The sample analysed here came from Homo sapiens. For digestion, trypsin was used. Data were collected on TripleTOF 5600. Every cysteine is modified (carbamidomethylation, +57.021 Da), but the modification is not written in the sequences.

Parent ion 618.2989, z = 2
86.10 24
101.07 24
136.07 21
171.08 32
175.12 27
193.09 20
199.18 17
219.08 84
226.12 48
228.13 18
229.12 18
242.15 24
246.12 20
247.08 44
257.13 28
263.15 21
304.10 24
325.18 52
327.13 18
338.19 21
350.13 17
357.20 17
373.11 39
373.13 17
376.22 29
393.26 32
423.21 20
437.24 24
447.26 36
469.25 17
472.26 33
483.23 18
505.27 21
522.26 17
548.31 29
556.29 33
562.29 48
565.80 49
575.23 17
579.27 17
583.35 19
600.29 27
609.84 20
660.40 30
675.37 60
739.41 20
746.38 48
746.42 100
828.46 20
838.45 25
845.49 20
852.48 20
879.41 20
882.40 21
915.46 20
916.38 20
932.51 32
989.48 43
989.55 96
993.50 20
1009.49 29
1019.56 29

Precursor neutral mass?
It is 1234.583 Da, since (m/z − 1.00728) × 2 gives that value.

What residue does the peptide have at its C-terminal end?
Residue: lysine (K).

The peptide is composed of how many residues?
13 residues in total.

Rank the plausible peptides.
DMGSVALDAGTAK
Est. probability: 99%
Runners-up: n/a

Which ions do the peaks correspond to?
| m/z | ion |
|---|---|
| 376.22 | y4 |
| 447.26 | y5 |
| 562.29 | y6 |
| 675.37 | y7 |
| 338.19 | y7^2+ |
| 932.51 | y10 |
| 247.08 | b2 |
| 304.10 | b3 |
| 828.46 | y9-NH3 |
| 915.46 | y10-NH3 |
| 219.08 | a2 |
| 86.10 | imm(L/I) |

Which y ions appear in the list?
y4, y5, y6, y7 and y10.

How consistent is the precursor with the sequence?
Theoretical m/z = 618.3005, thus error = -2.5 ppm.

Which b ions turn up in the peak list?
b2 and b3.